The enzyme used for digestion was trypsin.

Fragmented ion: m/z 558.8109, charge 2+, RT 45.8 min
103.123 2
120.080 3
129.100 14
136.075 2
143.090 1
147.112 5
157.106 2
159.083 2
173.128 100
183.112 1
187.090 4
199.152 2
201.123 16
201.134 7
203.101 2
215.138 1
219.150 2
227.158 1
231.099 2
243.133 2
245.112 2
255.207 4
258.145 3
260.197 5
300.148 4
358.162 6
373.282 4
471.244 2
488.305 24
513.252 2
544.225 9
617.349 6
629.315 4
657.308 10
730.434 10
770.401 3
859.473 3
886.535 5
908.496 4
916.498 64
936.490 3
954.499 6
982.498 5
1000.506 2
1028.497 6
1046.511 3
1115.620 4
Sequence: TVGELEDILK
Match confidence: very strong, 99%
Mods: none; Chemical formula: C49H85N11O18; Theoretical neutral mass: 1115.6074 Da; Error: -0.1 ppm; Intensity explained: 69%; Precursor neutral mass: 1115.607 Da
Fragment ions: 147.112 (y1); 260.197 (y2); 373.282 (y3); 488.305 (y4); 617.349 (y5); 730.434 (y6); 859.473 (y7); 916.498 (y8); 201.123 (b2); 258.145 (b3); 629.315 (b6); 183.112 (b2-H2O); 173.128 (a2); 215.138 (EL-CO internal); 243.133 (EL internal); 358.162 (LED internal); 471.244 (LEDI internal)